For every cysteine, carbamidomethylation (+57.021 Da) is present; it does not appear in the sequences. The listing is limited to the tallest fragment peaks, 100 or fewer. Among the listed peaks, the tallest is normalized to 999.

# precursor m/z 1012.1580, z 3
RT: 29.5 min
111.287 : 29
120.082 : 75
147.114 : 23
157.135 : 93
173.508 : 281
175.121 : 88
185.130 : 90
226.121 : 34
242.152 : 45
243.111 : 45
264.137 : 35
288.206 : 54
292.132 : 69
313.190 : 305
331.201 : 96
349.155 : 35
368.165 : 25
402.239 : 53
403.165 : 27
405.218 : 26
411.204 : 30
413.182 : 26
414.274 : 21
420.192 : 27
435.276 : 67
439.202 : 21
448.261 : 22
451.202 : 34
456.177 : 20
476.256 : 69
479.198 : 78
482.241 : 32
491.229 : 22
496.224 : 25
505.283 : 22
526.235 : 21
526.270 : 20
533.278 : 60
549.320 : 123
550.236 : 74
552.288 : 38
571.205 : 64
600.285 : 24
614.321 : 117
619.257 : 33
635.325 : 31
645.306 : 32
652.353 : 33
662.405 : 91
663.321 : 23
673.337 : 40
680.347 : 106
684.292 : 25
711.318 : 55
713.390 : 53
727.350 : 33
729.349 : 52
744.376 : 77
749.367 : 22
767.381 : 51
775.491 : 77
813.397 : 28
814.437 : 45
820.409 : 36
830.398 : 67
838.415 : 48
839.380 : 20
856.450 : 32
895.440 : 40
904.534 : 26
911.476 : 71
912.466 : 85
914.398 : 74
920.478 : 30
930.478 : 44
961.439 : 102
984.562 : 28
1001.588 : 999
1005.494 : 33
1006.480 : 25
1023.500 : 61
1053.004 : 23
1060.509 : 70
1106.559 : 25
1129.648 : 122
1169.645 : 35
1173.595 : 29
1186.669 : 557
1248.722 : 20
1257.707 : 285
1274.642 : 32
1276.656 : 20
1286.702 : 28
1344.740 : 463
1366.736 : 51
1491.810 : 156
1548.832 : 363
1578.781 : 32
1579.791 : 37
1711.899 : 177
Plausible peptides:
1. SVPQANAYVPQDDDLFTLVMTDPDAPSK | probable
Elemental formula: C133H204N32O47S
Monoisotopic mass: 3033.4277 Da
Precursor error: +8.0 ppm
Explained intensity: 16%
Protein match: Carboxypeptidase Y inhibitor (TFS1, P14306)
Protein positions: 74-101
Organism: Saccharomyces cerevisiae
Measured neutral mass: 3033.452 Da
Order taken from the database: S1-V9, P10-F16, P23-D24, P26-S27
Ion assignments:
120.082,immonium F
147.114,y1
313.190,y3-18
331.201,y3
402.239,y4
614.321,y6
729.349,y7
813.397,b8-18
830.398,y8
912.466,b9-18
930.478,b9
961.439,y9
1006.480,precursor-17^3+
1053.004,y19^2+
1060.509,y10
1173.595,y11
1274.642,y12

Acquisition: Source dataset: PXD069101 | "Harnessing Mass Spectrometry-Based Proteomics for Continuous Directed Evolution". The specimen is from Saccharomyces cerevisiae. Conditions of this sample: method: nano C18 LC, Orbitrap Fusion DDA, label-free. Protease: trypsin. Frag. method: HCD.